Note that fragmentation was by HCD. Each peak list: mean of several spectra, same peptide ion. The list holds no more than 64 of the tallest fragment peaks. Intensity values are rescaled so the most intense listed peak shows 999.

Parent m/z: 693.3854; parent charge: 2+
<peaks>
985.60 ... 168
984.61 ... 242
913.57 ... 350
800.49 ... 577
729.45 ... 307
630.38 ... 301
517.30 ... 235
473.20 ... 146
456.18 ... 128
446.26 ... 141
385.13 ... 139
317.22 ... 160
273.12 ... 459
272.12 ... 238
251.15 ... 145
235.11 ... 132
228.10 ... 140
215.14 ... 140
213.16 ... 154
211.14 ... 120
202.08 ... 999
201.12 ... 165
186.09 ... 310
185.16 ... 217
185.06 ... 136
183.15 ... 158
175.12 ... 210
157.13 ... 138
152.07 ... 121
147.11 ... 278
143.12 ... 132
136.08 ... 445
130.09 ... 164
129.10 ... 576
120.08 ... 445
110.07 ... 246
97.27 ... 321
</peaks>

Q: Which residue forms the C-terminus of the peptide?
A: Lysine [K].

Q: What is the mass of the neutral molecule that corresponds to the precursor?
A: Subtract 1.00728 from the m/z and multiply the result by 2: 1384.756 Da.

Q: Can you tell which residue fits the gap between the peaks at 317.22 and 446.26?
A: The two peaks differ by 129.04; this matches glutamate (E), residue mass 129.04.

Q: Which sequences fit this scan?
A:
  SNAEALAVIAEAVK, secure

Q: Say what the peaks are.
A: b2 at 202.08; y8 at 800.49; y1-H2O at 129.10; b3 at 273.12; y9 at 913.57; int. NA at 186.09; y7 at 729.45; y6 at 630.38; y1 at 147.11; y10 at 984.61; int. AEA at 272.12; y5 at 517.30; int. VI-CO at 185.16; y10 isotope at 985.60; y1-NH3 at 130.09; y3 at 317.22; int. VI at 213.16; b5 at 473.20; y4 at 446.26; b4-NH3 at 385.13; b2-NH3 at 185.06; b5-NH3 at 456.18